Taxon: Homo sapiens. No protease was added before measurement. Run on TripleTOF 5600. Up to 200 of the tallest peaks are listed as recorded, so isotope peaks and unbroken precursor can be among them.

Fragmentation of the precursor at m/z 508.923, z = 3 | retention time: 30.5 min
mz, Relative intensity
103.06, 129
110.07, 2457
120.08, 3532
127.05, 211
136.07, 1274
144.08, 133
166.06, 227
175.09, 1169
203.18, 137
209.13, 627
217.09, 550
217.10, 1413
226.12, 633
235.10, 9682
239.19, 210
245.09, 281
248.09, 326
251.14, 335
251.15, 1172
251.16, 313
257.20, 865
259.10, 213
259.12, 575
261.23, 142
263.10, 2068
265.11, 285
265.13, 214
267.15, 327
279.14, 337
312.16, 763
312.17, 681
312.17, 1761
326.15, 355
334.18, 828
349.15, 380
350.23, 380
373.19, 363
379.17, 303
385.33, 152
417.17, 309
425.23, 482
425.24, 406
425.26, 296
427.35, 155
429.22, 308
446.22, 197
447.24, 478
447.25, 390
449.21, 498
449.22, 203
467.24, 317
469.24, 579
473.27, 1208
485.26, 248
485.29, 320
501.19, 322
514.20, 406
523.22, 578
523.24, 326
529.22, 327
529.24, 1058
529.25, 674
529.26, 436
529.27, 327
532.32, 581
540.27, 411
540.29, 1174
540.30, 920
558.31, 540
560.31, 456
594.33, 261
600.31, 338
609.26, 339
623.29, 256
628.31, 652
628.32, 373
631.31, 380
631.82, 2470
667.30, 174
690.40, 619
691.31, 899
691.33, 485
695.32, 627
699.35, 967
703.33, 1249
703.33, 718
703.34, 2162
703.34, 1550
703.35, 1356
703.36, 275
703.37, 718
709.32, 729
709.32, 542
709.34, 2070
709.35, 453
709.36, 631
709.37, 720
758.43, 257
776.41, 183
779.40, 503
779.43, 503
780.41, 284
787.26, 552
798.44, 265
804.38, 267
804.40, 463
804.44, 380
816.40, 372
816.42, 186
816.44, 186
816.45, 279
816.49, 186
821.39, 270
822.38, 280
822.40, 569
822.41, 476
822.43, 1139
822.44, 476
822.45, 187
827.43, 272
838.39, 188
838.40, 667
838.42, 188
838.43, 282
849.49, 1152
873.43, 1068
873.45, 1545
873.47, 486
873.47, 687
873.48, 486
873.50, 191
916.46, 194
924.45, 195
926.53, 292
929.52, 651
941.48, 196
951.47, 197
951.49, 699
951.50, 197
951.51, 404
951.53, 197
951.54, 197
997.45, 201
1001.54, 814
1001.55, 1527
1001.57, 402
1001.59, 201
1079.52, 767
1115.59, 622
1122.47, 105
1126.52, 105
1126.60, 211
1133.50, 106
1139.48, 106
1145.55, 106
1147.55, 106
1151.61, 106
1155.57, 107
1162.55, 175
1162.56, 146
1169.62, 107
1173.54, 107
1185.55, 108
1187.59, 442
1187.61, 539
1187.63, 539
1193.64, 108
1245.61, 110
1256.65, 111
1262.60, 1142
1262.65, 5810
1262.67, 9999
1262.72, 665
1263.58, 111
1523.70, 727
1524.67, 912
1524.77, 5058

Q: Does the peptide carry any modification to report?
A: Modifications to report: none.

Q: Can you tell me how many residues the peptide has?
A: The peptide has 13 residues.

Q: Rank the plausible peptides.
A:
1. DFFNKGIYDIHVG	99%

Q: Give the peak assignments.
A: 312.17 y3; 425.24 y4; 540.27 y5; 703.34 y6; 816.40 y7; 873.45 y8; 1001.54 y9; 1115.59 y10; 558.31 y10 2+; 1262.65 y11; 631.82 y11 2+; 263.10 b2; 709.32 b6; 822.41 b7; 798.44 y7-H2O; 1245.61 y11-NH3; 623.29 y11-NH3 2+; 245.09 b2-H2O; 691.31 b6-H2O; 804.40 b7-H2O; 667.30 b11-NH3 2+; 235.10 a2; 334.18 int GIY; 447.24 int FNKG; 449.21 int GIYD; 529.24 int YDIH; 110.07 Imm-H; 120.08 Imm-F; 136.07 Imm-Y